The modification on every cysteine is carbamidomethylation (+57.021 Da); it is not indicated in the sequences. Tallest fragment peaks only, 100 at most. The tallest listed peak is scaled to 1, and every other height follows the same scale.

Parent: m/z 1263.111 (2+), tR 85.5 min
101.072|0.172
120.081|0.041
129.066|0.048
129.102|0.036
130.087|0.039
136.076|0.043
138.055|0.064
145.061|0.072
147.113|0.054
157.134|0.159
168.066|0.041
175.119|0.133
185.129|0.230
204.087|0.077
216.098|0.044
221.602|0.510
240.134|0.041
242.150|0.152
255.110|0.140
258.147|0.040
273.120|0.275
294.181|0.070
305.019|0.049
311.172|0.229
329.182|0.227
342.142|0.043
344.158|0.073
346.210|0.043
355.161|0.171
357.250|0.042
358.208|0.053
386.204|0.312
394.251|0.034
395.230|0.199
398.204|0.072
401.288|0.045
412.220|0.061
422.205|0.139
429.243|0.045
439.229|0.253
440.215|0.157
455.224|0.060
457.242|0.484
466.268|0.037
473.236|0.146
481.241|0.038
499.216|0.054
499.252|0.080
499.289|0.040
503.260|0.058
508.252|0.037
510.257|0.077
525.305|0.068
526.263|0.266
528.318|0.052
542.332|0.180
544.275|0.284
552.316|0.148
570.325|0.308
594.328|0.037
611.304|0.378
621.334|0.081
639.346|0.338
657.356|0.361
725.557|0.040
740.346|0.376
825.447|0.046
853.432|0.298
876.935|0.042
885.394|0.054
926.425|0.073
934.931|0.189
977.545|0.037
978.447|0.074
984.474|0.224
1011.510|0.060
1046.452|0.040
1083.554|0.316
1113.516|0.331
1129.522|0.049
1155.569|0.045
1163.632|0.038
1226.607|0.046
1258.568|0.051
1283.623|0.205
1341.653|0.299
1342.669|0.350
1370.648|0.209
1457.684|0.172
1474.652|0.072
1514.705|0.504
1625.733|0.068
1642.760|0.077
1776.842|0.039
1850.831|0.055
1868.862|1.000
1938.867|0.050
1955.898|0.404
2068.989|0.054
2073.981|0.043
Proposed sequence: AIGSQLSPEQGSSGIEMLETDTFK, very high, 99%
Chemical formula: C107H173N27O41S
Calculated monoisotopic mass: 2524.2003 Da
Bonds covered: 21 of 23
Organism: Homo sapiens
Precursor neutral mass: 2524.207 Da
Residues whose order the peaks leave open: A1-I2, P8-E9
Peak assignments:
147.113: y1
294.181: y2
395.230: y3
510.257: y4
611.304: y5
740.346: y6
853.432: y7
984.474: y8
1113.516: y9
1226.607: y10
1283.623: y11
1370.648: y12
1457.684: y13
1514.705: y14
1642.760: y15
1868.862: y17
934.931: y17^2
1955.898: y18
978.447: y18^2
2068.989: y19
185.129: b2
242.150: b3
329.182: b4
457.242: b5
570.325: b6
657.356: b7
1011.510: b10
1155.569: b12
129.102: y1-H2O
130.087: y1-NH3
1625.733: y15-NH3
1850.831: y17-H2O
926.425: y17-NH3^2
1938.867: y18-NH3
311.172: b4-H2O
439.229: b5-H2O
440.215: b5-NH3
552.316: b6-H2O
639.346: b7-H2O
157.134: a2
542.332: a6
145.061: internal-GS
216.098: internal-SQ
240.134: internal-IGS-H2O
255.110: internal-GSQ-H2O
258.147: internal-IGS
273.120: internal-GSQ
355.161: internal-PEQ
386.204: internal-IGSQ
499.216: internal-PEQGS
101.072: immonium Q
120.081: immonium F

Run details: The sample derives from Homo sapiens. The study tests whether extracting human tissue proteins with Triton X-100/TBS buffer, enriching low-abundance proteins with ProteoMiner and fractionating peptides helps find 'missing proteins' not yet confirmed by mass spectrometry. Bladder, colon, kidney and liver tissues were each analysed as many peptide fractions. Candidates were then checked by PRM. Fragmentation | HCD.